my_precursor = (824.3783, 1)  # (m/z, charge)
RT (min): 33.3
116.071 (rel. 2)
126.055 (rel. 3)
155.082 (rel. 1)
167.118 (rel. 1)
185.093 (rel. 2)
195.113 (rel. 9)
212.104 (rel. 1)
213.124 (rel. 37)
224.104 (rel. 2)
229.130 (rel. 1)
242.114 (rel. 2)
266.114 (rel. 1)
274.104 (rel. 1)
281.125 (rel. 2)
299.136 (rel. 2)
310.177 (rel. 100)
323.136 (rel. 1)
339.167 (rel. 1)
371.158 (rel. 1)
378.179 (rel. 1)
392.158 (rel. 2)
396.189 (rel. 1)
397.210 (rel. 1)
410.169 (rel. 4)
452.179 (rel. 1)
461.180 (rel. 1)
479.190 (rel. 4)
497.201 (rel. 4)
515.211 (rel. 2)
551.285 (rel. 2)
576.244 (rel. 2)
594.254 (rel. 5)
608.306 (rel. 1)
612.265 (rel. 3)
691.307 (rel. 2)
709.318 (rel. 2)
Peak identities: y1 (116.071) | y2 (213.124) | y3 (310.177) | y4 (397.210) | y6 (551.285) | y7 (608.306) | b3 (274.104) | b4 (371.158) | b6 (515.211) | b7 (612.265) | b8 (709.318) | y2-H2O (195.113) | b5-H2O (410.169) | b6-H2O (497.201) | b7-H2O (594.254) | b8-H2O (691.307) | int GP (155.082) | int SP (185.093) | int GPG (212.104) | int PGS-H2O (224.104) | int PGS (242.114) | int GPGS (299.136) | int PGSP (339.167)
Call: SEGPGSPPP - 99%
Chemical formula: C35H53N9O14
Monoisotopic mass: 823.3712 Da
Precursor mass error: -0.2 ppm
Share of listed intensity explained: 89%
Bonds covered: 7 of 8
Protein: Inactive tyrosine-protein kinase 7 (PTK7, Q13308)
Organism: Homo sapiens

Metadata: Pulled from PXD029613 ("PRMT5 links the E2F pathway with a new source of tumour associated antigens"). Organism(s): Homo sapiens. Sample details: strain: HCT116; material: colon cancer cells. Digestion enzyme: none used. The data come from Orbitrap Fusion Lumos.